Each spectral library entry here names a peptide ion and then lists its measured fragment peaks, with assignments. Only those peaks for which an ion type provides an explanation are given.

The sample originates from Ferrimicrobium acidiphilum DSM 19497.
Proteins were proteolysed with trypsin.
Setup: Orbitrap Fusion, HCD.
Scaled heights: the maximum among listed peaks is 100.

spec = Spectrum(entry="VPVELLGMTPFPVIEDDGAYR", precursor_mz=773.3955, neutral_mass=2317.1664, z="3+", peaks=[(1378.664, 10, "y12+"), (1281.615, 8, "y11+"), (1184.640, 25, "b11+"), (1166.632, 4, "b11-H2O+"), (1156.643, 3, "a11+"), (1134.543, 100, "y10+"), (1037.494, 22, "y9+"), (940.511, 22, "b9+"), (938.422, 75, "y8+"), (922.507, 44, "b9-H2O+"), (912.524, 2, "a9+"), (839.471, 15, "b8+"), (825.339, 47, "y7+"), (811.475, 2, "a8+"), (807.327, 2, "y7-H2O+"), (708.429, 11, "b7+"), (696.295, 24, "y6+"), (689.836, 8, "y12++"), (651.409, 11, "b6+"), (623.414, 2, "a6+"), (609.362, 4, "internal PVELLG"), (581.268, 12, "y5+"), (567.775, 58, "y10++"), (558.771, 2, "y10-H2O++"), (552.339, 7, "internal PVELL"), (538.323, 6, "b5+"), (469.715, 3, "y8++"), (466.241, 15, "y4+"), (441.252, 2, "internal PFPV"), (439.254, 9, "internal PVEL"), (425.237, 3, "b4+"), (338.180, 2, "y2+"), (326.170, 4, "internal PVE"), (310.211, 4, "internal PVI"), (245.128, 6, "internal PF"), (243.134, 2, "internal EL"), (217.133, 13, "internal PF-CO"), (197.128, 16, "b2+"), (175.118, 2, "y1+"), (169.133, 16, "a2+")])
Posterior probability: 98%

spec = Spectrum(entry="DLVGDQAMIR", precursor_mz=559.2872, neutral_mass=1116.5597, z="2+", peaks=[(889.456, 36, "y8+"), (790.391, 100, "y7+"), (733.366, 13, "y6+"), (618.342, 22, "y5+"), (490.282, 7, "y4+"), (288.203, 3, "y2+"), (229.118, 32, "b2+"), (201.124, 45, "a2+"), (175.119, 6, "y1+")])
Posterior probability: 99%